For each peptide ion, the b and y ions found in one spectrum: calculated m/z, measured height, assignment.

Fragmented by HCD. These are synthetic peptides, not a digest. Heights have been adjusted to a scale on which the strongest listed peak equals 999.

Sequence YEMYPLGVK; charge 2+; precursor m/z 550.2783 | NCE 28
(147.113 28) "y1";(246.181 11) "y2";(257.173 8) "y5 2+";(293.113 613) "b2";(303.203 53) "y3";(338.705 3) "y6 2+";
(404.225 18) "y7 2+";(416.287 12) "y4";(424.154 86) "b3";(513.340 407) "y5";(587.217 11) "b4";(676.403 295) "y6";
(807.443 999) "y7";(936.486 235) "y8";(953.444 2) "b8"

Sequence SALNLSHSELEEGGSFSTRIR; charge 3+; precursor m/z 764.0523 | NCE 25
(159.076 129) "b2";(175.119 80) "y1";(272.160 109) "b3";(386.203 142) "b4";(490.767 118) "y9 2+";(499.287 123) "b5";
(555.289 90) "y10 2+";(586.320 45) "b6";(676.352 49) "y12 2+";(740.873 74) "y13 2+";(784.389 328) "y14 2+";(852.919 427) "y15 2+";
(896.435 999) "y16 2+";(952.977 304) "y17 2+";(1001.977 51) "b19 2+";(1009.998 410) "y18 2+";(1058.519 80) "b20 2+";(1066.540 151) "y19 2+"

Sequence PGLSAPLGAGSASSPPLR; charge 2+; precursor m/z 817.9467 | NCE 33
(155.081 252) "b2";(175.119 41) "y1";(268.166 222) "b3";(355.198 122) "b4";(385.256 20) "y3";(426.235 176) "b5";
(482.309 139) "y4";(523.287 26) "b6";(556.807 6) "y12 2+";(569.341 36) "y5";(605.333 140) "y13 2+";(636.372 20) "b7";
(640.852 27) "y14 2+";(656.373 51) "y6";(693.393 10) "b8";(727.410 45) "y7";(764.430 14) "b9";(814.442 45) "y8";
(871.463 182) "y9";(942.500 101) "y10";(999.522 285) "y11";(1112.606 90) "y12";(1153.585 4) "b14";(1209.659 999) "y13";
(1280.696 114) "y14";(1367.728 127) "y15";(1480.812 8) "y16";(1537.833 15) "y17"

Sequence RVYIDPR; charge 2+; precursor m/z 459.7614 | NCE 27
(175.119 42) "y1";(256.177 1) "b2";(272.172 999) "y2";(419.240 2) "b3";(532.324 5) "b4";(647.351 976) "b5";
(762.414 2) "y6"

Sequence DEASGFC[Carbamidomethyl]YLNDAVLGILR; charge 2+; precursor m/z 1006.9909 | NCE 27
(245.077 194) "b2";(288.203 312) "y2";(316.114 222) "b3";(403.146 162) "b4";(458.309 734) "y4";(571.393 759) "y5";
(741.498 261) "y7";(856.525 314) "y8";(884.956 190) "y16 2+";(970.568 976) "y9";(1083.652 999) "y10";(1246.715 666) "y11";
(1406.746 939) "y12"

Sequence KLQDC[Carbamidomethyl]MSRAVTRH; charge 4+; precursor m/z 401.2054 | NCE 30
(156.077 801) "y1";(185.626 17) "b3 2+";(195.115 37) "y5 3+";(207.116 16) "y3 2+";(242.186 60) "b2";(276.160 28) "y7 3+";
(312.178 28) "y2";(319.840 26) "y8 3+";(373.183 64) "y9 3+";(397.199 155) "b10 3+";(413.226 135) "y3";(413.736 963) "y7 2+";
(454.212 25) "y11 3+";(479.256 999) "y8 2+";(482.915 21) "b12 3+";(485.272 269) "b4";(491.906 68) "y12 3+";(512.294 38) "y4";
(559.271 206) "y9 2+";(583.331 42) "y5";(595.294 17) "b10 2+";(616.785 136) "y10 2+";(645.302 65) "b5";(680.814 92) "y11 2+"

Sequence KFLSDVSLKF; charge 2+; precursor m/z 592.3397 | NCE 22
(166.086 114) "y1";(276.171 115) "b2";(294.181 263) "y2";(389.255 61) "b3";(407.265 30) "y3";(476.287 29) "b4";
(494.297 90) "y4";(509.800 200) "b9 2+";(528.292 17) "y9 2+";(591.314 170) "b5";(593.366 191) "y5";(690.382 111) "b6";
(708.393 30) "y6";(777.414 153) "b7";(795.425 208) "y7";(890.498 999) "b8";(908.509 406) "y8";(1018.593 121) "b9";
(1055.577 619) "y9"